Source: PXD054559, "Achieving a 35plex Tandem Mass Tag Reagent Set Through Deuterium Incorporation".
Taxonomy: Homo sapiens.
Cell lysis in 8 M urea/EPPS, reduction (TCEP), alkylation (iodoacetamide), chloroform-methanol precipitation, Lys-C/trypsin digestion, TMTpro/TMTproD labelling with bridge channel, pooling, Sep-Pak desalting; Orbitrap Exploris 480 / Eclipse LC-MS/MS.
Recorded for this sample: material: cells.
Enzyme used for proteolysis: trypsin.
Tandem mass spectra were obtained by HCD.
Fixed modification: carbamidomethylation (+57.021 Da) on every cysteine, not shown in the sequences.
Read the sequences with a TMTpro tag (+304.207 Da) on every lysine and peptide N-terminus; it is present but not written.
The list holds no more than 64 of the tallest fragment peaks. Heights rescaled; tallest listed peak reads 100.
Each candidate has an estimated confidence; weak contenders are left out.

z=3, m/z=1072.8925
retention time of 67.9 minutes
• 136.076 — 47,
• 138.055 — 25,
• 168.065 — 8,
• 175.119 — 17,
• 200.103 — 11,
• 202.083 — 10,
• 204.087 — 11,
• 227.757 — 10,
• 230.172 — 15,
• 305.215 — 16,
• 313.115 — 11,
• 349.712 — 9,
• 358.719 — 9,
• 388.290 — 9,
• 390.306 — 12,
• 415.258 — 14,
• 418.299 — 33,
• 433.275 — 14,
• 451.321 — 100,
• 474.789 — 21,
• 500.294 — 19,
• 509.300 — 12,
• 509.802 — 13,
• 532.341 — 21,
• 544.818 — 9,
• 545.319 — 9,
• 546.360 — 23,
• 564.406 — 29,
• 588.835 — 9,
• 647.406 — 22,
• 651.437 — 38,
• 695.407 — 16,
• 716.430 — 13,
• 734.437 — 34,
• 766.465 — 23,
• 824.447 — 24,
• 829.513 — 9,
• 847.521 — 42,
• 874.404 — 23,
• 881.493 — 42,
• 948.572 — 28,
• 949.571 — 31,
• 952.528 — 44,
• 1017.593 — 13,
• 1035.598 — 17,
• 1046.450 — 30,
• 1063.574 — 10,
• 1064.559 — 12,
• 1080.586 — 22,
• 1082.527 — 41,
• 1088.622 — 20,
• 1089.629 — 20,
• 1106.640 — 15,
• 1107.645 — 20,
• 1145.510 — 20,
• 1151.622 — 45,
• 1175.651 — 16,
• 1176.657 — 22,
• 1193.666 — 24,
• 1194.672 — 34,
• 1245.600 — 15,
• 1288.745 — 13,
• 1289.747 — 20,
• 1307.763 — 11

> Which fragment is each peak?
  451.321 y1 +K
  564.406 y2 +L
  651.437 y3 +S
  766.465 y4 +D
  881.493 y5 +D
  952.528 y6 +A
  1080.586 y7 +Q
  1151.622 y8 +A
  418.299 b1 +I
  546.360 b2 +Q
  647.406 b3 +T
  734.437 b4 +S
  847.521 b5 +L
  948.572 b6 +T
  1035.598 b7 +S
  1106.640 b8 +A
  1193.666 b9 +S
  716.430 b4-18
  829.513 b5-18
  1017.593 b7-18
  1088.622 b8-18
  1175.651 b9-18
  1288.745 b10-18
  390.306 a1
  200.103 int. AQ
  202.083 int. NS
  305.215 whole tag
  949.571 b6 M+1
  1089.629 b8-18 M+1
  1107.645 b8 M+1
  1176.657 b9-18 M+1
  1194.672 b9 M+1
  1289.747 b10-18 M+1

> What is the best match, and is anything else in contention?
IQTSLTSASLGSADENSVAQADDSLK 99%

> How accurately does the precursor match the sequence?
The calculated value is m/z 1072.8958, and the resulting error is -3.0 ppm.

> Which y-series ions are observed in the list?
y1, y2, y3, y4, y5, y6, y7 and y8.

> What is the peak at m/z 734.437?
The peak at m/z 734.437 is assigned to b4, which represents the first 4 residues (IQTS), charge 1+.